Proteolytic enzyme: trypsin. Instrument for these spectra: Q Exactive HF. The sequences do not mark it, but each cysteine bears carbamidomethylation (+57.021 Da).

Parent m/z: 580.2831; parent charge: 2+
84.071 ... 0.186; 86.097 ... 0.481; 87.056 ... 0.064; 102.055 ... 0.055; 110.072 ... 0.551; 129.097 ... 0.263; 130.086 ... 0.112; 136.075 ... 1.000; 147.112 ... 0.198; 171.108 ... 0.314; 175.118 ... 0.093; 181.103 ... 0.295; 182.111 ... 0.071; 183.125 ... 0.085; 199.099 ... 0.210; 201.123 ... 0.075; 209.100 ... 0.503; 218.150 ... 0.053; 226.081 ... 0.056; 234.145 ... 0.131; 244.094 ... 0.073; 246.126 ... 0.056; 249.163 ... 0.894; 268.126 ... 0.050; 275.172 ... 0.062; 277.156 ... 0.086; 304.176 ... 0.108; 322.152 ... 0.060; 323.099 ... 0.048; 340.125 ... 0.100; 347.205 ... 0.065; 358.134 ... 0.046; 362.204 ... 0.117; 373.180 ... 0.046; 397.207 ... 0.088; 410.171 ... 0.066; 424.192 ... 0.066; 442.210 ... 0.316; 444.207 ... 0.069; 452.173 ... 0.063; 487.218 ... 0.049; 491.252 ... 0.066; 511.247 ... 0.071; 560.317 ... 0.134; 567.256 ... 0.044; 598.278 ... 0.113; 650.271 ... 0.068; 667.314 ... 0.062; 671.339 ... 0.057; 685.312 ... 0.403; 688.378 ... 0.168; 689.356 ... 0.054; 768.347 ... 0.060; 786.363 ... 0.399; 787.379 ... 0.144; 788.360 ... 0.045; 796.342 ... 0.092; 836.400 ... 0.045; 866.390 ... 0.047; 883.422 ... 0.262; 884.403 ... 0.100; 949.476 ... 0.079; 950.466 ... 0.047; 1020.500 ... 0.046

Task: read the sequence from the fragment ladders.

The neutral mass of the precursor (m/z 580.2831, 2+) is 1158.552 Da.

y ions read from the C-terminal end; the starting point is water plus a proton (19.018):
y1 147.112: +128.094 = K
y2 234.145: +87.033 = S
y3 397.207: +163.062 = Y
y4 511.247: +114.040 = N
y5 598.278: +87.031 = S
y6 685.312: +87.034 = S
y7 786.363: +101.051 = T
y8 883.422: +97.059 = P
Gap from the last y ion to MH+: 276.14 = a gap, perhaps L/I + Y

Together the steps give (276.14 Da)PTSSNYSK, with each open stretch written as its mass.

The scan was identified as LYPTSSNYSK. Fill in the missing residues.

276.14: LY, 276.147 by calculation
The peptide's calculated mass is 1158.556 Da.

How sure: 99%
Fragment assignments: imm(L/I) (86.097); imm(N) (87.056); y(1)-NH3 (130.086); imm(Y) (136.075); y(1) (147.112); y(2) (234.145); a(2) (249.163); b(2) (277.156); y(3) (397.207); y(8)²⁺ (442.210); SSNY internal (452.173); y(4) (511.247); y(5) (598.278); PTSSNY internal (650.271); y(6)-H2O (667.314); y(6) (685.312); y(7)-H2O (768.347); y(7) (786.363); y(8)-NH3 (866.390); y(8) (883.422)